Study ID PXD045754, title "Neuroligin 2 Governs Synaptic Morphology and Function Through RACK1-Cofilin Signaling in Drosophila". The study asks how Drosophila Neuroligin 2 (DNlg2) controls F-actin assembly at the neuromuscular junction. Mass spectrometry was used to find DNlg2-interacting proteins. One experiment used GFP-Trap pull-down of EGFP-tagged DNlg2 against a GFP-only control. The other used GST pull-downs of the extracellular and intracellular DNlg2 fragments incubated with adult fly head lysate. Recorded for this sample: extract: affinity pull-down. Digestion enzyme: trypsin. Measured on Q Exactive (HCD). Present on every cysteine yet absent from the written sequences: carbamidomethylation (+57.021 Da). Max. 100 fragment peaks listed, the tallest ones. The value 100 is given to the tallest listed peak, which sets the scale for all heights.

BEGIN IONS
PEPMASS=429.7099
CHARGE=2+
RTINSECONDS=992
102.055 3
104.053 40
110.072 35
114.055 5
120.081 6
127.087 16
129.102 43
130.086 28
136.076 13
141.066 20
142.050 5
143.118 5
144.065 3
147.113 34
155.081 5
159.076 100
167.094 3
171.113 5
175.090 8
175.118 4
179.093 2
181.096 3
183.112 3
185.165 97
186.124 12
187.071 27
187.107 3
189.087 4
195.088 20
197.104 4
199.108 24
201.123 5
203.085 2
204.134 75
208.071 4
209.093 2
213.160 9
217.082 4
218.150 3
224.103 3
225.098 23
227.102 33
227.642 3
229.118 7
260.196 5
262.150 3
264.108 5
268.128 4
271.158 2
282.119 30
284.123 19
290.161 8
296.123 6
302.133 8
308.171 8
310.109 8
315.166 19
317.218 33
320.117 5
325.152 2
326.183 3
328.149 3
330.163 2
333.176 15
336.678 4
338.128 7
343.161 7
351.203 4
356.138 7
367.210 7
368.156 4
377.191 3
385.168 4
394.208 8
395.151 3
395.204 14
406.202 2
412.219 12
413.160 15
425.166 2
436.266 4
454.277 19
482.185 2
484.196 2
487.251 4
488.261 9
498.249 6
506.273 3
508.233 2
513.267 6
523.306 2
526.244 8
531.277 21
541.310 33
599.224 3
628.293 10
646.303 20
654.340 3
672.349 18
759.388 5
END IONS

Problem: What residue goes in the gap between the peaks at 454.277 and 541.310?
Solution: The difference is 87.033, which corresponds to serine (S), residue mass 87.032.

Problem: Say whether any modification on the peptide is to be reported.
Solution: Nope.

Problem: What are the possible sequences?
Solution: DAMSHGLK [0.99]

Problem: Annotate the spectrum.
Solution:
  104.05 M immonium
  110.07 H immonium
  129.10 y1-H2O
  130.09 y1-NH3
  147.11 y1
  159.08 a2
  187.07 b2
  227.64 y4²⁺
  260.20 y2
  262.15 y5-H2O²⁺
  264.11 SHG-H2O internal
  271.16 y5²⁺
  282.12 SHG internal
  308.17 HGL internal
  317.22 y3
  336.68 y6²⁺
  338.13 MSH-H2O internal
  356.14 MSH internal
  395.20 SHGL internal
  413.16 MSHG internal
  436.27 y4-H2O
  454.28 y4
  541.31 y5
  599.22 b6
  654.34 y6-H2O
  672.35 y6

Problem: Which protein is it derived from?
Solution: Aconitate hydratase, mitochondrial (mAcon1, Q9VIE8), residues 410 to 417.